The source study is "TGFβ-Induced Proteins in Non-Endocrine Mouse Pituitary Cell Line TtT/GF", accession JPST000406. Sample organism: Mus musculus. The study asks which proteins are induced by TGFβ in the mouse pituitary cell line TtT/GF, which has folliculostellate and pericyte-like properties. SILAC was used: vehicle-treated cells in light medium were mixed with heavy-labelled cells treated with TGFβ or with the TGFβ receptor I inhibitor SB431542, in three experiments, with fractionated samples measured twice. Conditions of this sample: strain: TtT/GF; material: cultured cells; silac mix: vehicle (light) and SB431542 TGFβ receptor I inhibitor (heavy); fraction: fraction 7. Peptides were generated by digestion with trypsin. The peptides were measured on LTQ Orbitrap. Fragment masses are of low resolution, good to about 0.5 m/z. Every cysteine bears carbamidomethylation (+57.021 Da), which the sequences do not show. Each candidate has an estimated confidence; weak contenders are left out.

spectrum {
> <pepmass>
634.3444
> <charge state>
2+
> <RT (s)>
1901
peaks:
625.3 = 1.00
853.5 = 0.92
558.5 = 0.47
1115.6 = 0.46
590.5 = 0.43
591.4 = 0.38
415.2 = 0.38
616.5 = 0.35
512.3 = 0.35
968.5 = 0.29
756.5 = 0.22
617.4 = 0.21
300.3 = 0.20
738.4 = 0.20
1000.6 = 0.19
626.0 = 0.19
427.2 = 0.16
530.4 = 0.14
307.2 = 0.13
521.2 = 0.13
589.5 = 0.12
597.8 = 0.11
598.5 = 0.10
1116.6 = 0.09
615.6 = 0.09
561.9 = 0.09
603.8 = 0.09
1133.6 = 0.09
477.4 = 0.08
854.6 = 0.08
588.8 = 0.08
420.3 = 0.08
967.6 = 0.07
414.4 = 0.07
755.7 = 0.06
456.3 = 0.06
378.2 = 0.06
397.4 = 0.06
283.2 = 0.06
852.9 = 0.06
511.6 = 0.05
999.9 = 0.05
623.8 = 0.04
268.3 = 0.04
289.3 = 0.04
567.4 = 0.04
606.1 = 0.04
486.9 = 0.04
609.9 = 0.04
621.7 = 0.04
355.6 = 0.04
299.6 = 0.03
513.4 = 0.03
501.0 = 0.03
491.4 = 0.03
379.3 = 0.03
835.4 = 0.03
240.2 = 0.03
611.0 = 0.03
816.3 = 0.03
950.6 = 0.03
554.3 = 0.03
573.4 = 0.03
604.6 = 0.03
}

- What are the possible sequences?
  HR[Label:13C(6)]PDLIDFDK[Label:13C(6)] 99%

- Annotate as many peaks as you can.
  y2	268.3
b2-NH3	283.2
b2	300.3
y3	415.2
b7++ or y7-H2O++	427.2
b4	512.3
y4	530.4
b9++	558.5
b6 or y6-H2O	738.4
y6	756.5
b7-H2O	835.4
b7	853.5
b7 isotope	854.6
y8-H2O	950.6
y8	968.5
b8	1000.6
b9	1115.6
b9 isotope	1116.6

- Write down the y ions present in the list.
  y2, y3, y4, y6 and y8.

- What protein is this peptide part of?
  Spectrin beta chain, erythrocytic (Sptb, P15508), residues 215 to 224; the same sequence is also encoded elsewhere (other genes: 1).

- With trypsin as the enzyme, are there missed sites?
  No, none.